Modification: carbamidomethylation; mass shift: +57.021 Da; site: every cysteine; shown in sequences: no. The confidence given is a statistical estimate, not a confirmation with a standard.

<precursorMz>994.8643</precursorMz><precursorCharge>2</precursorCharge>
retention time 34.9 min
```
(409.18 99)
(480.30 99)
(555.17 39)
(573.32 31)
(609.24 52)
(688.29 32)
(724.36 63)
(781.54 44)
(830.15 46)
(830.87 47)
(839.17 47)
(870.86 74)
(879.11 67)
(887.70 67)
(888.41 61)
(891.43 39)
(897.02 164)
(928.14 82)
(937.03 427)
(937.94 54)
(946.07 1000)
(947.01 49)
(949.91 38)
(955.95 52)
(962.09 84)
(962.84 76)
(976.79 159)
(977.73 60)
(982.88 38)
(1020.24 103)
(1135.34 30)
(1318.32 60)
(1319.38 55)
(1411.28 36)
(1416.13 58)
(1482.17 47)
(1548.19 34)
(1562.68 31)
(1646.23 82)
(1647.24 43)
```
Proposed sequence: TLQTEDS(+79.97)NS(+79.97)EDEASFR
Assignment confidence: 98%
PTMs: phosphorylation on S7 and phosphorylation on S9 | Molecular formula: C73H115N21O40P2 | Calculated mass: 1987.7085 Da | Precursor mass error: +2.8 ppm | Cleavages seen: 9 of 15 | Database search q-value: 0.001 | Protein: Btk-PH-domain binding protein (Mllt1, Q9ERL0) | Position in protein: 341-356 | Protein's organism: Mus musculus | Observed mass: 1987.714 Da
Assigned peaks: [(409.18, "y3 +SFR"), (480.30, "y4 +A"), (609.24, "y5 +E"), (724.36, "y6 +D"), (1020.24, "y8 +S(+79.97)E"), (1646.23, "y13"), (887.70, "y14^2 +Q"), (573.32, "b5"), (688.29, "b6 +D"), (1318.32, "y11-H3PO4"), (555.17, "b5-H2O"), (1411.28, "b12-H3PO4"), (946.07, "parent-H3PO4^2"), (1319.38, "y11-H3PO4 13C"), (1647.24, "y13 13C")]

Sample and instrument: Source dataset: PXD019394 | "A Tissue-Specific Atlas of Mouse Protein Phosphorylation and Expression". Organism(s): Mus musculus. The sample: run type: fraction series; material: testis; extract: phosphopeptides, SCX-IMAC enrichment; fraction: 2. The protease used was trypsin. Acquisition details: instrument LTQ Orbitrap, fragmentation CID. Fragments were measured at unit resolution, so match them within 0.5 m/z.